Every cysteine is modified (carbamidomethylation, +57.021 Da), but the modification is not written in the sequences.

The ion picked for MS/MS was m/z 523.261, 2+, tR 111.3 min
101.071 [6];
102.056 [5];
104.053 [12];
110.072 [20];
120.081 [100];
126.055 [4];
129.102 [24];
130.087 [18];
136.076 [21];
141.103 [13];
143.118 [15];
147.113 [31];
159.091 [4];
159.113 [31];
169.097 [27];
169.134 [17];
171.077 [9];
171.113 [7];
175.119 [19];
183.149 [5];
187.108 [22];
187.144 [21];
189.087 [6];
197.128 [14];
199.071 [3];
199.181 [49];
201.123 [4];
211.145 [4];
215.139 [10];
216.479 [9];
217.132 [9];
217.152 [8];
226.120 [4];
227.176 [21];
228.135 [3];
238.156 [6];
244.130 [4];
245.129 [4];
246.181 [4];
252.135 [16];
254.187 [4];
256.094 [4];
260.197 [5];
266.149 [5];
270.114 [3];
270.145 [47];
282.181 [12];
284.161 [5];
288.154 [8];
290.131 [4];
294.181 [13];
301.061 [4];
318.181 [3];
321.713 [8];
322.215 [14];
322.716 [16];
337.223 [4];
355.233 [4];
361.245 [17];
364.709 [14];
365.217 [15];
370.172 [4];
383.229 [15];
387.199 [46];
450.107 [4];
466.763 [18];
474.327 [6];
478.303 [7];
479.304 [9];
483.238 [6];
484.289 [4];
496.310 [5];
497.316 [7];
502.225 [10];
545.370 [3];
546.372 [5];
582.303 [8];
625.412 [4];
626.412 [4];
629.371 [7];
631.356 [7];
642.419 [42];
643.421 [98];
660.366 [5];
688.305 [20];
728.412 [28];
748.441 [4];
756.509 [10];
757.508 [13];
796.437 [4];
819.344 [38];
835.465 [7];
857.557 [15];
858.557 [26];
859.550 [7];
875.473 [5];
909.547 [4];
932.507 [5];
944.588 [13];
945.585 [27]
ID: LIMWDPDR
Estimated probability: 99%
Close rivals: -
Theoretical neutral mass: 1044.5063 Da
Share of listed intensity explained: 16%
Backbone bonds with an ion: 5 of 7
Measured neutral mass: 1044.507 Da
Residues whose order the peaks leave open: P6-D7
Annotated peaks:
175.119	y(1)
387.199	y(3)
502.225	y(4)
688.305	y(5)
819.344	y(6)
227.176	b(2)
370.172	y(3)-NH3
199.181	a(2)
104.053	immonium M
159.091	immonium W
Probable second peptide in the scan: VSTLPAITLK (2+, m/z 521.83): y(1) 147.113, b(2) 187.108, y(2) 260.197, b(3) 288.154, y(3) 361.245, y(4) 474.327, y(5) 545.370, y(6) 642.419

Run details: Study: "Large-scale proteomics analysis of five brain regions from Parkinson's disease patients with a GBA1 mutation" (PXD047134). In terms of species, the sample is from Homo sapiens. The sample: material: brain tissue; clinical group: idiopathic Parkinson's disease. Proteins were subjected to digestion with trypsin. Recorded with HCD fragmentation (instrument: Q Exactive HF).